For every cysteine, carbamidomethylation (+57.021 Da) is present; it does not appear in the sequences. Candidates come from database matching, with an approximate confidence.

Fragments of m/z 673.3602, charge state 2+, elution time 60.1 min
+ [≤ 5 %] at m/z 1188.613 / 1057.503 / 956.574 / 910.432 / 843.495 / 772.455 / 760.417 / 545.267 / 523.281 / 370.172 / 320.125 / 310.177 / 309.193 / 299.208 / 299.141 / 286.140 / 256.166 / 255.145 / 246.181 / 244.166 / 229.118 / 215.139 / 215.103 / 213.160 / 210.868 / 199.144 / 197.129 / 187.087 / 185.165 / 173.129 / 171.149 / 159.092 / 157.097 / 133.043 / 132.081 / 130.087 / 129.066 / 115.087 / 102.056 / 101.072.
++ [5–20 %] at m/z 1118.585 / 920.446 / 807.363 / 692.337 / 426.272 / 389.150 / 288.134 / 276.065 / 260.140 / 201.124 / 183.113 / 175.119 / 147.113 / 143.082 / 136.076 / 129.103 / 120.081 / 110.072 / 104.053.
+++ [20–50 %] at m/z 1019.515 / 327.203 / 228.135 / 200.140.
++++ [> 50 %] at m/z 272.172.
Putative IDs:
  NLVVIDFASDPR [99%]
Calculated monoisotopic mass: 1344.7038 Da; Precursor error: +1.5 ppm; Explained intensity: 68%; Bonds covered: 8 of 11; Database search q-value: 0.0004; Protein match: Fasciclin-2-like isoform X1 (LOC116302270, A0A6P8ILU3); Location: 159-170; Observed mass: 1344.706 Da; Residues the ladder does not order: N1-L2, A8-D10
Identified fragments: 120.08: imm. F; 171.15: internal-VV-CO; 175.12: y1; 185.17: internal-LV-CO; 199.14: internal-VV; 200.14: a2; 201.12: internal-ID-CO; 213.16: internal-LV; 228.14: b2; 229.12: internal-ID; 255.15: y2-NH3; 272.17: y2; 299.21: a3; 309.19: b3-H2O; 310.18: b3-NH3; 327.20: b3; 370.17: y3-NH3; 426.27: b4; 545.27: y5; 692.34: y6; 807.36: y7; 920.45: y8; 1019.52: y9; 1118.59: y10

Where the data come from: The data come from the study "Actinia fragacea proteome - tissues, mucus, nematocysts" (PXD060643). Source organism: Actinia fragacea. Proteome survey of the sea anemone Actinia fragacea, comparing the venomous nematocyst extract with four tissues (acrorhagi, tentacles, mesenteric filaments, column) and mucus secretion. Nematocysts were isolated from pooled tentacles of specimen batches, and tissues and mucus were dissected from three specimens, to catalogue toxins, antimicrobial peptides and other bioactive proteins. Protease: trypsin. MS instrument: Q Exactive HF | fragmentation: HCD.